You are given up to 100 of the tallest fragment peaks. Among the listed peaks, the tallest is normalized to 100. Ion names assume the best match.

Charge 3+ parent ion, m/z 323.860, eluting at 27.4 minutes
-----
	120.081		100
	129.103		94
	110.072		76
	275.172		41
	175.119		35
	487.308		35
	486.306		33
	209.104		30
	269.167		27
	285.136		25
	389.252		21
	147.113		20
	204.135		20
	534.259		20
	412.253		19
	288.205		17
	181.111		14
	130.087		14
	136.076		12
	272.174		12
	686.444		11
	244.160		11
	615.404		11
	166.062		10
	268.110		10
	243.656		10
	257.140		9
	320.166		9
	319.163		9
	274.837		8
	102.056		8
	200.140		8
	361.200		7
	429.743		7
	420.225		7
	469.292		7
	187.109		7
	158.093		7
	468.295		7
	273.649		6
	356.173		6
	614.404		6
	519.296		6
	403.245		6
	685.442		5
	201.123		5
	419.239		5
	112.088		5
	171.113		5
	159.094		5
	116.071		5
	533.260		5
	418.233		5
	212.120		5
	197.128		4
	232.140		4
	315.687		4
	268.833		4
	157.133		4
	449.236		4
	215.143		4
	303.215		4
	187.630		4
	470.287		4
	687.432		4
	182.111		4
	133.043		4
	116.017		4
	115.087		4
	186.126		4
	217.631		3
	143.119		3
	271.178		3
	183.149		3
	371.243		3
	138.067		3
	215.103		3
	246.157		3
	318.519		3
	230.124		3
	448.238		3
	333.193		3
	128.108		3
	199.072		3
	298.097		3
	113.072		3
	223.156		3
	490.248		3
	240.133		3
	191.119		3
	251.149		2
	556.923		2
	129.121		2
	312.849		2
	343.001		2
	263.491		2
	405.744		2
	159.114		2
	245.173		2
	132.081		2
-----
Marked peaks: 175.119 is y1 +R, 288.205 is y2 +L, 389.252 is y3 +T, 486.306 is y4 +P, 243.656 is y4^2, 614.404 is y5 +K, 685.442 is y6 +A, 274.837 is y7^3 +H, 285.136 is b2 +FH, 356.173 is b3 +A, 158.093 is y1-NH3, 271.178 is y2-NH3, 371.243 is y3-H2O, 186.126 is y3-H2O^2, 468.295 is y4-H2O, 257.140 is a2, 110.072 is imm H, 112.088 is imm R-NH3, 120.081 is imm F
Sequences that fit:
* FHAKPTLR	99%
Molecular formula: C45H72N14O10
Intensity explained: 36%
Residues the ladder does not order: none

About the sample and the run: The analysed material came from Bombyx mori. Sample conditions: material: whole animal; time: pupa, day 3 post-pupation; stage: pupa. Protein digestion was performed with trypsin. The spectra come from Orbitrap Exploris 480, and fragmentation was by HCD.